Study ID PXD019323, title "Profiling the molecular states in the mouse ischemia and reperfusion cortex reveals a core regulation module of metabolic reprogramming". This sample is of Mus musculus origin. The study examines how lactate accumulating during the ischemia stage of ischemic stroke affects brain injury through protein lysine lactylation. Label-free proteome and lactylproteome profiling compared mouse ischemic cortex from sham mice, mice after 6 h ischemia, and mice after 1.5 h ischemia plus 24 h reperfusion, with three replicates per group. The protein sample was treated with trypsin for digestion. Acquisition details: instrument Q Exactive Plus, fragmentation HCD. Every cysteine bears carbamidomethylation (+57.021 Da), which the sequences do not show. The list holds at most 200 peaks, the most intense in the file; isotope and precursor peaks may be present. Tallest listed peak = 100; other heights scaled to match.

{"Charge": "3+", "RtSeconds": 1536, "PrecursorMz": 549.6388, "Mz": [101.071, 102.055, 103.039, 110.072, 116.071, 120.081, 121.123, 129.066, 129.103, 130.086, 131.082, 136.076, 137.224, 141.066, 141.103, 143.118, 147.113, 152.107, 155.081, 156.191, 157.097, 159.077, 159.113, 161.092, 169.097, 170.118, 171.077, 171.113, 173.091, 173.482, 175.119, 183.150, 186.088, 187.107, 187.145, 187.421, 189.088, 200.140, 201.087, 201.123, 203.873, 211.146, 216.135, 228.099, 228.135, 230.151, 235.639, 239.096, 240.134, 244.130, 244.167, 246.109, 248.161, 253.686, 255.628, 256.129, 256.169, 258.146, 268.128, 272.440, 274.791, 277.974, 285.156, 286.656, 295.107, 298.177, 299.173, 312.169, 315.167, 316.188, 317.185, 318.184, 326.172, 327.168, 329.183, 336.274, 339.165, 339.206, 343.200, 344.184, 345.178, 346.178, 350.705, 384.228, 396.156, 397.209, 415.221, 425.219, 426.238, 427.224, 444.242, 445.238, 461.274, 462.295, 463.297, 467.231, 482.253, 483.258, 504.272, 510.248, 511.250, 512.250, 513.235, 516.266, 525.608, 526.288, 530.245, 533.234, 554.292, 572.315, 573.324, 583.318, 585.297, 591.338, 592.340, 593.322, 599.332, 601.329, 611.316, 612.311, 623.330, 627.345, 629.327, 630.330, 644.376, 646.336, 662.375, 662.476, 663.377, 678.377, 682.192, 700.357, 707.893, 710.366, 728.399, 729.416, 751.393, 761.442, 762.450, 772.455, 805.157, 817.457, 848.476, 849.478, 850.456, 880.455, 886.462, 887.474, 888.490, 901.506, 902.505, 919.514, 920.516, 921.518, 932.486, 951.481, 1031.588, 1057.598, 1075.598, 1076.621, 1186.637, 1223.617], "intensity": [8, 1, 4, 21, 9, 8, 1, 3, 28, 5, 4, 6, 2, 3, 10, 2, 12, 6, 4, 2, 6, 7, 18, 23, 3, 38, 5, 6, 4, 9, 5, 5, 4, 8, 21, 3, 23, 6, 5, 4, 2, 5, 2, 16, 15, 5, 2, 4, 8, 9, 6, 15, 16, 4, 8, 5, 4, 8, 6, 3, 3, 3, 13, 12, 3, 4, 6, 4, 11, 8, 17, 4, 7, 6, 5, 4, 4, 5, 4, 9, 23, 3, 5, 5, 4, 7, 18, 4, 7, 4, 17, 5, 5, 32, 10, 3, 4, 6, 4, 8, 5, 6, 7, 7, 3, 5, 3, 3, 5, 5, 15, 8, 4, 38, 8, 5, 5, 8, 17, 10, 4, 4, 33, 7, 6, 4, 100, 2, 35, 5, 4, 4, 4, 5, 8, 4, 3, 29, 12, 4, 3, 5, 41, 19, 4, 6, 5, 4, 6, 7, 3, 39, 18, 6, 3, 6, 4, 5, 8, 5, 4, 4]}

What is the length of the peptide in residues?
Peptide length = 16 residues.

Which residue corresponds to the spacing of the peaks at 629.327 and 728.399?
Difference 99.072, in line with valine (V) (residue mass 99.068).

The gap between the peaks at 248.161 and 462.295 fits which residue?
Gap: 214.134 | Match: lysine (K) with hydroxyisobutyrylation | Residue mass: 214.132

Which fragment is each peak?
y1+ +K = 147.113, y2+ +T = 248.161, y3+ +K(+86.04) = 462.295, y4+ +E = 591.338, y5+ +A = 662.375, y6+ +V = 761.442, y7+ +S = 848.476, y8+ +A = 919.514, y10+ +GV = 1075.598, b2+ +TS = 189.088, b3+ +G = 246.109, b4+ +V = 345.178, b5+ +V = 444.242, b7+ +QG = 629.327, b8+ +V = 728.399, b10+ +AS = 886.462, y1-H2O+ = 129.103, y1-NH3+ = 130.086, y2-H2O+ = 230.151, y2-NH3++ = 116.071, y4-H2O+ = 573.324, y8-H2O+ = 901.506, y10-H2O+ = 1057.598, y11-NH3+ = 1186.637, y11-H2O++ = 593.322, b2-H2O+ = 171.077, b3-H2O+ = 228.099, b4-H2O+ = 327.168, b5-H2O+ = 426.238, b6-H2O+ = 554.292, b7-H2O+ = 611.316, a2+ = 161.092, a4+ = 317.185, a7+ = 601.329, int(AS-CO) = 131.082, int(AS-H2O) = 141.066, int(VA-CO) = 143.118, int(GV) = 157.097, int(AS) = 159.077, int(SV-CO) = 159.113, int(SV-H2O) = 169.097, int(VA) = 171.113, int(AE-CO) = 173.091, int(QG) = 186.088, int(SV) = 187.107, int(VQ-CO) = 200.140, int(AE) = 201.087, int(VQ) = 228.135, int(VAS-H2O) = 240.134, int(SGV) = 244.130, int(VAS) = 258.146, int(VQG) = 285.156, int(K(+86.04)T-H2O) = 298.177, int(GVAS) = 315.167, int(K(+86.04)T) = 316.188, int(EK(+86.04)-H2O) = 326.172, int(ASVA) = 329.183, int(SGVV) = 343.200, int(EK(+86.04)) = 344.184, int(GVVQ) = 384.228, int(AEK(+86.04)-H2O) = 397.209, int(AEK(+86.04)) = 415.221, int(AEK(+86.04)T) = 516.266, Q immonium = 101.071, E immonium = 102.055, b4+ iso1 = 346.178, y3+ iso1 = 463.297, y4+ iso1 = 592.340, b7+ iso1 = 630.330, y5+ iso1 = 663.377, y6+ iso1 = 762.450, y7+ iso1 = 849.478, y8-H2O+ iso1 = 902.505, y8+ iso1 = 920.516, y8+ iso2 = 921.518

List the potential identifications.
TSGVVQGVASVAEK(+86.04)TK
Certainty: 90%